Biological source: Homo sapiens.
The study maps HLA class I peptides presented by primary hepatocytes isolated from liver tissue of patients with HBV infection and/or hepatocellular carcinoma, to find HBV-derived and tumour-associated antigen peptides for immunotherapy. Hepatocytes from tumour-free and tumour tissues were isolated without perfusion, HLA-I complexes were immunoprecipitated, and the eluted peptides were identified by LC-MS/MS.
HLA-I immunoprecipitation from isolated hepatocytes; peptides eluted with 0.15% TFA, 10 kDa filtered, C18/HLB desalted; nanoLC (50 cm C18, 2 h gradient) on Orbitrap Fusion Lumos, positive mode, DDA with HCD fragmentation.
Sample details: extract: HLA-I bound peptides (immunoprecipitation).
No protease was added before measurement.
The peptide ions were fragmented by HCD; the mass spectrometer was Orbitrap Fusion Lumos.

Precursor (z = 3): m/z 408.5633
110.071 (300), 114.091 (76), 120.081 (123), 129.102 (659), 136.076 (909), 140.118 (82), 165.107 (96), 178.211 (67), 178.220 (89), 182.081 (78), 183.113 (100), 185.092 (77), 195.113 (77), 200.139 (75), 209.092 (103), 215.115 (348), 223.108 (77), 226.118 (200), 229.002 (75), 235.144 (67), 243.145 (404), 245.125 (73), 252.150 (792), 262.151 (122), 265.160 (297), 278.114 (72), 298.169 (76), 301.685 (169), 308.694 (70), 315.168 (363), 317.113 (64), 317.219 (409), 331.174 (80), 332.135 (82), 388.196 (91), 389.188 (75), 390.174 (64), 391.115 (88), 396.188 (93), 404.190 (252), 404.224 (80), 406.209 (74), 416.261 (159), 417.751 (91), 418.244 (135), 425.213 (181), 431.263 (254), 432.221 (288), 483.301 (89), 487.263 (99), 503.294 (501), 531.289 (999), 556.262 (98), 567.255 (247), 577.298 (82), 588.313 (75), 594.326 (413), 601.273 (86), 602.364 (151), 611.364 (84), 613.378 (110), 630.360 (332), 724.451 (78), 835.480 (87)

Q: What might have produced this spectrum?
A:
  SSRTVVYNKGL (99%)

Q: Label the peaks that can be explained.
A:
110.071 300 ?
114.091 76 y1-H2O
120.081 123 ?
129.102 659 ?
136.076 909 immonium Y
140.118 82 ?
165.107 96 ?
178.211 67 ?
178.220 89 ?
182.081 78 ?
183.113 100 ?
185.092 77 ?
195.113 77 ?
200.139 75 ?
209.092 103 ?
215.115 348 ?
223.108 77 ?
226.118 200 ?
229.002 75 ?
235.144 67 ?
243.145 404 ?
245.125 73 ?
252.150 792 ?
262.151 122 ?
265.160 297 ?
278.114 72 ?
298.169 76 ?
301.685 169 ?
308.694 70 ?
315.168 363 ?
317.113 64 ?
317.219 409 y3
331.174 80 b3
332.135 82 ?
388.196 91 ?
389.188 75 ?
390.174 64 ?
391.115 88 ?
396.188 93 ?
404.190 252 ?
404.224 80 a4
406.209 74 internal-YNK
416.261 159 ?
417.751 91 ?
418.244 135 ?
425.213 181 ?
431.263 254 y4
432.221 288 b4
483.301 89 ?
487.263 99 ?
503.294 501 a5
531.289 999 b5
556.262 98 ?
567.255 247 ?
577.298 82 y5-NH3
588.313 75 ?
594.326 413 y5
601.273 86 ?
602.364 151 a6
611.364 84 ?
613.378 110 ?
630.360 332 b6
724.451 78 ?
835.480 87 ?

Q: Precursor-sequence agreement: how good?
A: Error in ppm: +0.9 (calculated m/z 408.5629).

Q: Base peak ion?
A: The ion b5 gives the peak at m/z 531.289; it corresponds to the first 5 residues (SSRTV), charge 1+.